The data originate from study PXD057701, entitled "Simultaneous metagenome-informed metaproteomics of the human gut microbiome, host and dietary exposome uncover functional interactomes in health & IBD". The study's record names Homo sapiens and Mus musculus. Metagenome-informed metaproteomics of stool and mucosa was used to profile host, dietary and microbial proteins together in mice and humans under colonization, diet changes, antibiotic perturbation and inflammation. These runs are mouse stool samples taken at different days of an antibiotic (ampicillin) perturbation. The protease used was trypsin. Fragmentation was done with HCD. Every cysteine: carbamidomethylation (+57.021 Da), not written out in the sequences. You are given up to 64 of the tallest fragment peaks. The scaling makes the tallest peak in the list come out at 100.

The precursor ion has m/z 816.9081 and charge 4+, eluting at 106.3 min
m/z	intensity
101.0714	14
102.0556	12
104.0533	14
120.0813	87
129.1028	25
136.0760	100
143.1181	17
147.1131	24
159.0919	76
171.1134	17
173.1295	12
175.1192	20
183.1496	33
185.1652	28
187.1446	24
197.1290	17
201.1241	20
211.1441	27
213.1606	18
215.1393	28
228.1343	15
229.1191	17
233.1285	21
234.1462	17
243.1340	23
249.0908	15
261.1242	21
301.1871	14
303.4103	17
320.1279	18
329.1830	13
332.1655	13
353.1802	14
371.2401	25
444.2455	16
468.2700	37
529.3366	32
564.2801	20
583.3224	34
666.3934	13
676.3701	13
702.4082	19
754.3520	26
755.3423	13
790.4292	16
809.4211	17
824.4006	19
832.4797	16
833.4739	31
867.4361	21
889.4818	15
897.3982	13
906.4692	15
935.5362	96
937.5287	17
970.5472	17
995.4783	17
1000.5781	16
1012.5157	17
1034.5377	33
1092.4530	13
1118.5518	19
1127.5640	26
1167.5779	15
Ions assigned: y1 +K at 147.1131 | y2 +S at 234.1462 | y5 +PVV at 529.3366 | y6 +H at 666.3934 | y9 +PAT at 935.5362 | y9++ at 468.2700 | y13++ at 676.3701 | b11 at 1092.4530 | y1-H2O at 129.1028 | y17-H2O++ at 889.4818 | int. TM[Oxidation]A at 320.1279 | int. M[Oxidation]AL at 332.1655 | immonium E at 102.0556 | immonium M at 104.0533 | immonium Y at 136.0760
Suggested sequence: GGVDDEM[Oxidation]TLSAYITM[Oxidation]ALLESSLPATHPVVSK
Confidence in the match: 60%